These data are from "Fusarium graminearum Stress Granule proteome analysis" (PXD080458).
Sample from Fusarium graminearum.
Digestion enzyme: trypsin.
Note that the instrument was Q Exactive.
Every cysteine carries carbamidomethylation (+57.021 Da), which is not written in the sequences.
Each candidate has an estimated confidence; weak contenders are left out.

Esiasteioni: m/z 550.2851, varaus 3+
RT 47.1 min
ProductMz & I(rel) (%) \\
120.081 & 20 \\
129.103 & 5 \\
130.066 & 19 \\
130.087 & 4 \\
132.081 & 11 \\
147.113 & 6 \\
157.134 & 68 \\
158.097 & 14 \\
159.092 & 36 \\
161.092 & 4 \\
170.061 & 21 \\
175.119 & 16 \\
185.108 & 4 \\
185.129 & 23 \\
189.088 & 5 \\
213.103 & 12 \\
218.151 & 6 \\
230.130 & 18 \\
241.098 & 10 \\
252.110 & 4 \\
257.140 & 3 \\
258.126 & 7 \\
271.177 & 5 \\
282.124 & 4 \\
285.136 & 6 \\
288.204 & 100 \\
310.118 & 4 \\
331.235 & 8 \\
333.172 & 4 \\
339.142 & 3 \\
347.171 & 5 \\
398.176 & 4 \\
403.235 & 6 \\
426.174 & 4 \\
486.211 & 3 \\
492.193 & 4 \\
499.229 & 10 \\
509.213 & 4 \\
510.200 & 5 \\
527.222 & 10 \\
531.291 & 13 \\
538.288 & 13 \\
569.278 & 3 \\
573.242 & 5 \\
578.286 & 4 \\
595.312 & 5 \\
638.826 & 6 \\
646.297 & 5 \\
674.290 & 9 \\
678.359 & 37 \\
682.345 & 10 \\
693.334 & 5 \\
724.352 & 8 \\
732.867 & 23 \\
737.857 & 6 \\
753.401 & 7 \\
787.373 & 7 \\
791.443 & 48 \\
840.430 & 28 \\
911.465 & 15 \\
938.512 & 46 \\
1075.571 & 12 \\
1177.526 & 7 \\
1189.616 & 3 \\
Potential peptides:
1) ALTSSNHFLFQDLR: 99%
PTMs: none
Mass error: -2.1 ppm
Share of listed intensity explained: 61%
Bonds covered: 12 of 13
Protein: Eukaryotic translation initiation factor 3 subunit M (FUG_LOCUS425951, A0A4U9FCH6)
Residues: 223-236
Protein's organism: Gibberella zeae
Precursor neutral mass: 1647.833 Da
Peak annotations:
mz,ion
120.081,Imm-F
157.134,a2+
161.092,int. TS-CO
175.119,y1+
185.129,b2+
189.088,int. TS
252.110,int. NH
257.140,y4-H2O++
271.177,y2-NH3+
285.136,int. HF
288.204,y2+
339.142,int. SNH
347.171,b7-H2O++
403.235,y3+
426.174,int. SSNH
486.211,int. SNHF
531.291,y4+
538.288,y8++
595.312,y9++
638.826,y10++
678.359,y5+
682.345,y11++
693.334,b7-H2O+
724.352,y12-NH3++
732.867,y12++
791.443,y6+
938.512,y7+
1075.571,y8+
1189.616,y9+
Another precursor seems to contribute: WASGFSMLAK, 2+, precursor 549.28. Ions: y1+ 147.113, y2+ 218.151, b2+ 258.126, y3+ 331.235, y7+ 753.401, y8+ 840.430, y9+ 911.465